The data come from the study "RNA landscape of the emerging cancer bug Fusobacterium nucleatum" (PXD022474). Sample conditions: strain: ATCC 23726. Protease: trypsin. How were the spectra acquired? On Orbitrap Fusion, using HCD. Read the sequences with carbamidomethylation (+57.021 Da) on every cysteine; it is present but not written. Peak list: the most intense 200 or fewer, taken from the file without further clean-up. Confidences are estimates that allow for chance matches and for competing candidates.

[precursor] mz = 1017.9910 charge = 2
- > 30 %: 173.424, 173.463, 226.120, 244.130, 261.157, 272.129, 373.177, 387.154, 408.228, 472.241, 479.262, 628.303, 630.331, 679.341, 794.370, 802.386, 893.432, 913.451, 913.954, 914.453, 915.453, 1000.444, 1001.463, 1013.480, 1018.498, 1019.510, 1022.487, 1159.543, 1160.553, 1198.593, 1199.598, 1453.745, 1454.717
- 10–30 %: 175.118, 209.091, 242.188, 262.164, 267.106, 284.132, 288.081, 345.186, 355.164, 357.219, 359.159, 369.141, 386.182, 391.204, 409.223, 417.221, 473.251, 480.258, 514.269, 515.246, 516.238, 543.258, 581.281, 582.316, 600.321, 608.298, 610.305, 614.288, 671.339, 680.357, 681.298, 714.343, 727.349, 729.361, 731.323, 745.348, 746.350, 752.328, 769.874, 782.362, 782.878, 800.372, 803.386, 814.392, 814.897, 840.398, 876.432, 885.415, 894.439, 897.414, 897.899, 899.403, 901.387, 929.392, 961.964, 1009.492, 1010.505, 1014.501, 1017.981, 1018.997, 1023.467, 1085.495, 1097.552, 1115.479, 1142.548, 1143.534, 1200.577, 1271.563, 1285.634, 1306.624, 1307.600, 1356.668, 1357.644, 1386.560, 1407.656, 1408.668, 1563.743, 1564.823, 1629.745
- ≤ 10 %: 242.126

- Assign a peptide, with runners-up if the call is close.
  LKDN[Deamidated]GVTFHEVDAEAFNK [almost certain]

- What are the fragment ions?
  261.157 y(2), 479.262 y(4), 679.341 y(6), 408.228 y(3), 244.130 y(2)-NH3, 472.241 b(4), 1159.543 y(10), 387.154 int(DN[Deamidated]GV), 1160.553 y(10) M+1, 794.370 y(7), 893.432 y(8), 1022.487 y(9), 242.188 b(2), 1408.668 y(12) M+1, 1407.656 y(12), 1356.668 b(12), 814.897 b(15)²⁺ M+1, 359.159 int(KDN[Deamidated]), 897.414 y(16)²⁺, 814.392 b(15)²⁺, 1142.548 b(10), 782.362 y(14)²⁺, 1306.624 y(11), 894.439 y(8) M+1, 608.298 y(5), 1563.743 y(14), 1009.492 parent-NH3²⁺, 714.343 b(13)²⁺, 876.432 b(8), 357.219 b(3), 745.348 y(13)-NH3²⁺, 386.182 int(TFH), 391.204 y(3)-NH3, 769.874 b(14)-H2O²⁺, 288.081 int(DN[Deamidated]G)

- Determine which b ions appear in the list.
  b2, b3, b4, b8, b10, b12, b13 and b15.

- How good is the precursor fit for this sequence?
  Since the calculated m/z is 1017.9920, the error works out to -1.0 ppm.